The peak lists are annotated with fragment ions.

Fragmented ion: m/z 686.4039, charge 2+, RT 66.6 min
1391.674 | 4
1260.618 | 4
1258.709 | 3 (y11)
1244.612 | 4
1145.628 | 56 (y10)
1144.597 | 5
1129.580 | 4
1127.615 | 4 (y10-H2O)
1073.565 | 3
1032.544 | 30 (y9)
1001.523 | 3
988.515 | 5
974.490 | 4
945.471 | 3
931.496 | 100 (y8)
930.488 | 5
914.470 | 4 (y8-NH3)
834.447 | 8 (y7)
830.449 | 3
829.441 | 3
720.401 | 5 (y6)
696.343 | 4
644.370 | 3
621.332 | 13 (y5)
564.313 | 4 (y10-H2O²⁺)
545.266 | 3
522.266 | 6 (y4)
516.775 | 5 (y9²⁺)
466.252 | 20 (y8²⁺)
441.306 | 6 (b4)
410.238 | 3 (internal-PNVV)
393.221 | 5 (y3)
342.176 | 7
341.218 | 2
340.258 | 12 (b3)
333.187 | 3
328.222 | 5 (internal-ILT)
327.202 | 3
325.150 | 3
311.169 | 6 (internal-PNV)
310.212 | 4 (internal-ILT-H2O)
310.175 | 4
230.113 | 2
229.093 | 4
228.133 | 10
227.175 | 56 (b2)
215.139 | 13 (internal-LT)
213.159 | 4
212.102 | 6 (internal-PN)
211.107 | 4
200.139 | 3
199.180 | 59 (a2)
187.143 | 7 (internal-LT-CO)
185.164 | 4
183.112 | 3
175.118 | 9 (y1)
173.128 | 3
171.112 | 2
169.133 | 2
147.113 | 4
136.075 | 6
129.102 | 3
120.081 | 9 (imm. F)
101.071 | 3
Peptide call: IILTPNVVEFAR
Probability correct: 0.99
Runners-up: n/a
Molecular formula: C64H106N16O17
Mass error: +0.8 ppm
Intensity explained: 77%
Residues whose order the peaks leave open: F10-A11

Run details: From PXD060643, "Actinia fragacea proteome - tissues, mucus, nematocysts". Sample from Actinia fragacea. Experimental condition: material: nematocysts; extract: SDT buffer protein extract, trypsin digest. enzyme=trypsin. MS/MS acquired on Q Exactive HF.